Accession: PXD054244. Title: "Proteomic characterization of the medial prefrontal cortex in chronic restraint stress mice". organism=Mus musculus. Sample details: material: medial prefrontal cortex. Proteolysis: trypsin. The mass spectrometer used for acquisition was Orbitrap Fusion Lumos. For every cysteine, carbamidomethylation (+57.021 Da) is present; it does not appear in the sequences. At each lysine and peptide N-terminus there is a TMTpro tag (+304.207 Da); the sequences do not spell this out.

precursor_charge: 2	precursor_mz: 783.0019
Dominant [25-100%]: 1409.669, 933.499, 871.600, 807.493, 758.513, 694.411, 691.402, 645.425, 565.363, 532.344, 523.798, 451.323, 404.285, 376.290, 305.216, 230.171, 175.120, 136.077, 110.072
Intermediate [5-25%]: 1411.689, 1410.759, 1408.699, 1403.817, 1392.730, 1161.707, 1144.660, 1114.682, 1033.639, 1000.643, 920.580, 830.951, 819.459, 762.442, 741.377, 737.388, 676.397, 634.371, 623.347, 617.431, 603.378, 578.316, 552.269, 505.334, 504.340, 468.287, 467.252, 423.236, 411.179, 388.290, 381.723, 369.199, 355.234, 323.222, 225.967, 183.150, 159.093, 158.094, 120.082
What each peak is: 451.323 is y1, 565.363 is y2, 694.411 is y3, 807.493 is y4, 920.580 is y5, 1161.707 is y7, 404.285 is b1, 532.344 is b2, 645.425 is b3, 758.513 is b4, 871.600 is b5, 1000.643 is b6, 1114.682 is b7, 676.397 is y3-H2O, 376.290 is a1, 504.340 is a2, 617.431 is a3, 355.234 is int. QIL, 305.216 is whole tag
Peptide call: VQILIENK, leaning, 65%; or VQILLENK, doubtful, 30%
These differ only by I and L, which have the same mass.
Precursor neutral mass: 1563.989 Da